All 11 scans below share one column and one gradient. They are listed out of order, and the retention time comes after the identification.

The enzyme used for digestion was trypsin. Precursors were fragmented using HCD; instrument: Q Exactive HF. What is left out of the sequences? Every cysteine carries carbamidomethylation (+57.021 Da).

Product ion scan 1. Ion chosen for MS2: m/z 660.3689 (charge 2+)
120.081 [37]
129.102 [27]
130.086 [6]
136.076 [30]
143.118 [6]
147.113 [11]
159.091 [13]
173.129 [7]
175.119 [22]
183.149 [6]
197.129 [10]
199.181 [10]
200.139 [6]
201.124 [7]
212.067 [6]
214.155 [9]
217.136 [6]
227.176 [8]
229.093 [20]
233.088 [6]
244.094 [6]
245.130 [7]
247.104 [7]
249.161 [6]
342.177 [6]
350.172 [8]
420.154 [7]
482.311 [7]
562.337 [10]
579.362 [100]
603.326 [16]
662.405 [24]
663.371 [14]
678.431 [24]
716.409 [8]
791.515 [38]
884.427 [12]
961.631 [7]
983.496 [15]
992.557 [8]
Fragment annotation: y1 at 175.119; y4 at 482.311; y5 at 579.362; y6 at 678.431; y7 at 791.515; b2 at 244.094; y5-NH3 at 562.337
Interpretation: NEDGILVPPPLR
Assignment confidence: confident
Other contenders: none in contention
RT (min): 34.2

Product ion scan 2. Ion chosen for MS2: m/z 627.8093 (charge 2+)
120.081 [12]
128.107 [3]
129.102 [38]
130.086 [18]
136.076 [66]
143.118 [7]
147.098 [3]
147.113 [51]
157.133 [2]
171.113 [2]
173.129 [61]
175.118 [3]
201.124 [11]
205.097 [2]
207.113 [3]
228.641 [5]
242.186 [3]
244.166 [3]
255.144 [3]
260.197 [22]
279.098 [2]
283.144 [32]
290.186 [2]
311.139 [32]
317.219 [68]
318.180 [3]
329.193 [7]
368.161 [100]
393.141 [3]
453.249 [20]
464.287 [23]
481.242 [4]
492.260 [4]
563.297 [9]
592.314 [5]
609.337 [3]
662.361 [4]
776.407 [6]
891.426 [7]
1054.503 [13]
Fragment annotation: y1 at 175.118; y3 at 329.193; y4 at 492.260; y5 at 563.297; y6 at 662.361; y7 at 776.407; y8 at 891.426; y9 at 1054.503; b2 at 201.124; y2-NH3 at 255.144; a2 at 173.129; int(YDN) at 393.141; imm(Y) at 136.076
Interpretation: SIYDNVAYGPR
Assignment confidence: confident
Other contenders: none in contention
RT (min): 24.8

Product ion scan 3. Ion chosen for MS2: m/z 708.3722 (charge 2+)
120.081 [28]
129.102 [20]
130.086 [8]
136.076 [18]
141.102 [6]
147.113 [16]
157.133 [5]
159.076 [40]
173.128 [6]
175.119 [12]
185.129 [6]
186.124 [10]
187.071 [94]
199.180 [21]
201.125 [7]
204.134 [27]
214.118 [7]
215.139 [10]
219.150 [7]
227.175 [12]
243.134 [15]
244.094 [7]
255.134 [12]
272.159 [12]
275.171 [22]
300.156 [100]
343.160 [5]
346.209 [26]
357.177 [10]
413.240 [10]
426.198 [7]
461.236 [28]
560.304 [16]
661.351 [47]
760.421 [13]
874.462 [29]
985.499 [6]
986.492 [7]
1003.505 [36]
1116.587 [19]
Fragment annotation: y1 at 147.113; y2 at 204.134; y5 at 461.236; y6 at 560.304; y7 at 661.351; y8 at 760.421; y9 at 874.462; y10 at 1003.505; y11 at 1116.587; b2 at 187.071; b3 at 300.156; b4 at 413.240; y1-H2O at 129.102; y1-NH3 at 130.086; y2-H2O at 186.124; y10-H2O at 985.499; a2 at 159.076; a3 at 272.159; int(AL-CO) at 157.133; int(VT-CO) at 173.128; int(AL) at 185.129; int(LL-CO) at 199.180; int(VT) at 201.125; int(NV) at 214.118; int(LE-CO) at 215.139; int(LL) at 227.175; int(LE) at 243.134; int(EN) at 244.094; int(ENV) at 343.160; int(LEN) at 357.177
Interpretation: DALLENVTVAADGK
Assignment confidence: confident
Other contenders: none in contention
RT (min): 30.2

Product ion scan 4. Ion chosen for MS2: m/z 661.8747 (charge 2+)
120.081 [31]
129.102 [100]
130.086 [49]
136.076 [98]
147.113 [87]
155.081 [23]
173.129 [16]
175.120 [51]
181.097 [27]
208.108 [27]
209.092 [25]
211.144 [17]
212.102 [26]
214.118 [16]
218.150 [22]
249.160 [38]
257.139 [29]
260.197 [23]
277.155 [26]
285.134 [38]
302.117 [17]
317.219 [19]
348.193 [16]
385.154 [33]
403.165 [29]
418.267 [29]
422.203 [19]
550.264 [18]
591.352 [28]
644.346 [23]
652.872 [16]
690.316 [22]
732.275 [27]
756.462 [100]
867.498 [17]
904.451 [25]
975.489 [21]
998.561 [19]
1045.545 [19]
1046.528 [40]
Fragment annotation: y1 at 147.113; y2 at 260.197; y3 at 317.219; y4 at 418.267; y7 at 756.462; y9 at 998.561; y1-H2O at 129.102; y1-NH3 at 130.086; y8-NH3 at 867.498; b2-H2O at 208.108; b2-NH3 at 209.092; b4-NH3 at 422.203; b5-NH3 at 550.264; b10-H2O at 1045.545; b10-NH3 at 1046.528; p-H2O²⁺ at 652.872
Interpretation: QPVNQPLQTGLK
Assignment confidence: confident
Other contenders: none in contention
RT (min): 20.8

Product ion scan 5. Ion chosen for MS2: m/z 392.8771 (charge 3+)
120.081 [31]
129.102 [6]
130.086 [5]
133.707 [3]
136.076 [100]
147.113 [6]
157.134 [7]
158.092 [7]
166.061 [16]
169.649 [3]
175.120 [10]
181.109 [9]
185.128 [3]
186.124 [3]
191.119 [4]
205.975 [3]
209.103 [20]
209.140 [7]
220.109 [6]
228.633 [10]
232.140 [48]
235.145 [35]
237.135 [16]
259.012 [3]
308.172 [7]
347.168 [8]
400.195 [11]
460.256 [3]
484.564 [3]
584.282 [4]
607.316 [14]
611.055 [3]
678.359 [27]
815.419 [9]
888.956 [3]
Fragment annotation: y1 at 175.120; y2 at 232.140; y3 at 347.168; y4 at 460.256; y5 at 607.316; y6 at 678.359; y7 at 815.419; y1-NH3 at 158.092; a2 at 235.145; int(HA-CO) at 181.109; int(HA) at 209.103; int(VH-CO) at 209.140; int(VH) at 237.135; int(VHA) at 308.172; imm(F) at 120.081; imm(Y) at 136.076
Interpretation: VYVHAFLDGR
Assignment confidence: confident
Other contenders: none in contention
RT (min): 25.2

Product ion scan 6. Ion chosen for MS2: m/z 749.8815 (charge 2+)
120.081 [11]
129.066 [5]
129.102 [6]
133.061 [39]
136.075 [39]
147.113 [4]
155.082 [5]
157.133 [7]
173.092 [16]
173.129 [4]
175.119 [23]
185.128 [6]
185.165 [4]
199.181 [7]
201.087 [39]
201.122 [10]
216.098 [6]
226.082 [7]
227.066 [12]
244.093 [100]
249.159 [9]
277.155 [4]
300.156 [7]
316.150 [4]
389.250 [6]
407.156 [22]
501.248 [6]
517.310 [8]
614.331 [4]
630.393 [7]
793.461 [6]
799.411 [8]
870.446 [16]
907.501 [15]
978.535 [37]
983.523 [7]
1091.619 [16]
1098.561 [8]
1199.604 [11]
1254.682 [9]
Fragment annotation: y1 at 175.119; y3 at 501.248; y4 at 614.331; y6 at 799.411; y7 at 870.446; y8 at 983.523; y9 at 1098.561; y10 at 1199.604; b2 at 201.087; b3 at 300.156; a2 at 173.092; int(VTD) at 316.150; imm(Y) at 136.075
Interpretation: AEVTDIANAIYYR
Assignment confidence: confident
Other contenders: none in contention
RT (min): 34.3

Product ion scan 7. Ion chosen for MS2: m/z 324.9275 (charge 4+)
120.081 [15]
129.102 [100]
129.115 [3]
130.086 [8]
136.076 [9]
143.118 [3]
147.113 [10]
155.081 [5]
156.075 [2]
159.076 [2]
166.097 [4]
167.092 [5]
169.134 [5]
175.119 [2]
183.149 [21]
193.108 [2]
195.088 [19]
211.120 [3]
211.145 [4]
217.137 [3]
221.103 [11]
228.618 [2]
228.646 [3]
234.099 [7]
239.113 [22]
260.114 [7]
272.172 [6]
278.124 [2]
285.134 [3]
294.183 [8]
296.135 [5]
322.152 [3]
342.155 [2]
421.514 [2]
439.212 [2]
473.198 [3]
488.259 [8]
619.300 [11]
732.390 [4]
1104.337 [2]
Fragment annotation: y1 at 147.113; y2 at 294.183; y4 at 488.259; y5 at 619.300; y6 at 732.390; b2 at 239.113; y1-H2O at 129.102; y1-NH3 at 130.086; b2-H2O at 221.103; b3-H2O at 322.152; a2 at 211.120; int(GHF) at 342.155; int(LMGH) at 439.212; int(MGHF) at 473.198; imm(F) at 120.081
Interpretation: HTTKPLMGHFK
Assignment confidence: confident
Other contenders: none in contention
RT (min): 13.1

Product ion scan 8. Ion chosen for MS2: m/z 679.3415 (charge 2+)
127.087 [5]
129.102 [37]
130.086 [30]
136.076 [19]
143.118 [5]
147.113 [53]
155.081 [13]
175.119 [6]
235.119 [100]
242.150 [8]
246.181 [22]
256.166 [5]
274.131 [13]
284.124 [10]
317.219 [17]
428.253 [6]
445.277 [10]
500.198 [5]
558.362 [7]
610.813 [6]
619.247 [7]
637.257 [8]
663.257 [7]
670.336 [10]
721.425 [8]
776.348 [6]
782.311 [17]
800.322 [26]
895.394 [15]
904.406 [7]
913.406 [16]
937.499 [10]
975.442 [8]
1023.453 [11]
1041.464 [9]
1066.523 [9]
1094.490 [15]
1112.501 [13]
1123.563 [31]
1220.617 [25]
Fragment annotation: y1 at 147.113; y2 at 246.181; y3 at 317.219; y4 at 445.277; y5 at 558.362; y6 at 721.425; y8 at 937.499; y10 at 1123.563; y11 at 1220.617; y11²⁺ at 610.813; b2 at 235.119; b6 at 637.257; b7 at 800.322; b8 at 913.406; b9 at 1041.464; b10 at 1112.501; y1-H2O at 129.102; y1-NH3 at 130.086; y4-NH3 at 428.253; b3-H2O at 274.131; b6-H2O at 619.247; b7-H2O at 782.311; b8-H2O at 895.394; b9-H2O at 1023.453; b10-H2O at 1094.490; p-H2O²⁺ at 670.336; int(PG-CO) at 127.087; int(PG) at 155.081; int(LQ) at 242.150; int(PGE) at 284.124; int(PGESE) at 500.198; imm(Y) at 136.076
Interpretation: HPGESEYLQAVK
Assignment confidence: confident
Other contenders: none in contention
RT (min): 19.1

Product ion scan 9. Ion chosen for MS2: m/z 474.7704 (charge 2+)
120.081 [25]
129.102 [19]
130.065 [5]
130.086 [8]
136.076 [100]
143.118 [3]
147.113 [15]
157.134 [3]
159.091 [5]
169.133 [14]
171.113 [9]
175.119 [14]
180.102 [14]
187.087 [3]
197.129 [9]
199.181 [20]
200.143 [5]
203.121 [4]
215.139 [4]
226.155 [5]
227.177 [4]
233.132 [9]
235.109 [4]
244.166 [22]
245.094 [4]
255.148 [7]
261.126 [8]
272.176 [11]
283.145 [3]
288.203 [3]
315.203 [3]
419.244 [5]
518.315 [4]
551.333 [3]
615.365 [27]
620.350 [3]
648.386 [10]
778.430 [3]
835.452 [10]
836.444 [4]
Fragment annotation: y1 at 175.119; y2 at 288.203; y3 at 419.244; y4 at 518.315; y5 at 615.365; y6 at 778.430; y7 at 835.452; b2 at 171.113; a2 at 143.118; int(PV-CO) at 169.133; int(PV) at 197.129; imm(Y) at 136.076
Interpretation: IGYPVMIR
Assignment confidence: confident
Other contenders: none in contention
RT (min): 29.4

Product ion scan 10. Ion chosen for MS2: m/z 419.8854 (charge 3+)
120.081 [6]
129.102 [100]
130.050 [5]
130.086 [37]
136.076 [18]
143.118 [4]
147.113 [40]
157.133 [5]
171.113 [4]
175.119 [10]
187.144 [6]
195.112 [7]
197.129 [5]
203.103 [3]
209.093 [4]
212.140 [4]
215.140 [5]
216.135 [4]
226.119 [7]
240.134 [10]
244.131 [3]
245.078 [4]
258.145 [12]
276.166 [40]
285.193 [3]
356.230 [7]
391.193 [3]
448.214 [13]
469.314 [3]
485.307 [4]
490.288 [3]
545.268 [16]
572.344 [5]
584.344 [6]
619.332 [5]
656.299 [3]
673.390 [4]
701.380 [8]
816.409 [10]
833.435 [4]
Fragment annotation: y1 at 175.119; y2 at 276.166; y3 at 391.193; y4 at 448.214; y5 at 545.268; b3 at 356.230; b4 at 469.314; b5 at 584.344; y6-H2O at 656.299
Interpretation: KVQIDEPGDTR
Assignment confidence: confident
Other contenders: none in contention
RT (min): 14.3

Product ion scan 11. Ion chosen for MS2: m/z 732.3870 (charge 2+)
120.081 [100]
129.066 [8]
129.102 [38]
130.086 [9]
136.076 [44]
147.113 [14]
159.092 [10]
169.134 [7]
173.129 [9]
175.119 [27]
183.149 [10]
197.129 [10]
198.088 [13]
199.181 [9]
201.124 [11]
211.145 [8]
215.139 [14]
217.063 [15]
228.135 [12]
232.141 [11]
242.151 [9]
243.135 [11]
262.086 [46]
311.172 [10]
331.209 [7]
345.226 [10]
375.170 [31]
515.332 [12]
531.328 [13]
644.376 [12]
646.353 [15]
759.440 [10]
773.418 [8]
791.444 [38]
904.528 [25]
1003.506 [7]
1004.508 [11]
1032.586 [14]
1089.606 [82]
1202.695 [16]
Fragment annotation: y1 at 175.119; y2 at 232.141; y3 at 345.226; y5 at 515.332; y6 at 644.376; y7 at 791.444; y8 at 904.528; y9 at 1032.586; y10 at 1089.606; y11 at 1202.695; b2 at 262.086; b3 at 375.170; b2-CH4SO at 198.088; b3-CH4SO at 311.172; int(NI) at 228.135; int(QI) at 242.151; imm(F) at 120.081
Interpretation: M(ox)NIGQIFEAVLGR
Assignment confidence: confident
Other contenders: none in contention
RT (min): 46.9